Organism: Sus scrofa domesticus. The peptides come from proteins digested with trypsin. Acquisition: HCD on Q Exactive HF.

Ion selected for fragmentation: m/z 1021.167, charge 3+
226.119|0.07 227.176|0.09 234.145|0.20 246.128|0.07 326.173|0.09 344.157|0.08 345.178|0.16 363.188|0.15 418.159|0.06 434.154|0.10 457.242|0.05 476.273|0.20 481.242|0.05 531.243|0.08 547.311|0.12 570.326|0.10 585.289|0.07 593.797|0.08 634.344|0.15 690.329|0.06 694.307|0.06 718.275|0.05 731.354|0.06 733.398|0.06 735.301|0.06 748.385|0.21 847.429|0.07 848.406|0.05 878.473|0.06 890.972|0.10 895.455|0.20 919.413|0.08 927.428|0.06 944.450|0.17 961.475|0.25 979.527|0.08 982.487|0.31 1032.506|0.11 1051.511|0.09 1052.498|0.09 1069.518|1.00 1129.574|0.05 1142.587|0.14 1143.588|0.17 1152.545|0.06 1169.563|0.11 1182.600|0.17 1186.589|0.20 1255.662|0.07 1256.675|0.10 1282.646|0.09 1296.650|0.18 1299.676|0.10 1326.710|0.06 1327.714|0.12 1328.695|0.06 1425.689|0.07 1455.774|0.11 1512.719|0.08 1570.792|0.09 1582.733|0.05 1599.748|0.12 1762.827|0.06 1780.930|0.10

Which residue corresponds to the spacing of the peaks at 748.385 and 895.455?
Subtraction gives 147.070, which matches the residue mass of phenylalanine (F) (147.068).

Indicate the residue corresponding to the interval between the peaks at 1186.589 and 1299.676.
They sit 113.087 apart, and that matches leucine or isoleucine (L/I) (residue mass 113.084).

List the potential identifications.
IITNQYNNPAGLYSSENISSFNSALESK
Match probability: 99%

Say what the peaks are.
y2	234.15
y3	363.19
y4	476.27
y5	547.31
y6	634.34
y7	748.39
y8	895.46
y9	982.49
y10	1069.52
y11	1182.60
y12	1296.65
y13	1425.69
y14	1512.72
y15	1599.75
y16	1762.83
b2	227.18
b5	570.33
b7	847.43
b8	961.48
b10	1129.57
b11	1186.59
b12	1299.68
y3-H2O	345.18
y7-NH3	731.35
y10-H2O	1051.51
y10-NH3	1052.50
y15-NH3	1582.73
b8-NH3	944.45
b11-NH3	1169.56
b12-NH3	1282.65
PAG internal	226.12
TNQ internal	344.16
SSEN internal	418.16
ITNQ internal	457.24

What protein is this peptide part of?
PDZ and LIM domain 1 (PDLIM1, A0A8D1IC98), residues 310 to 337 (not unique: other genes encoding it, 3).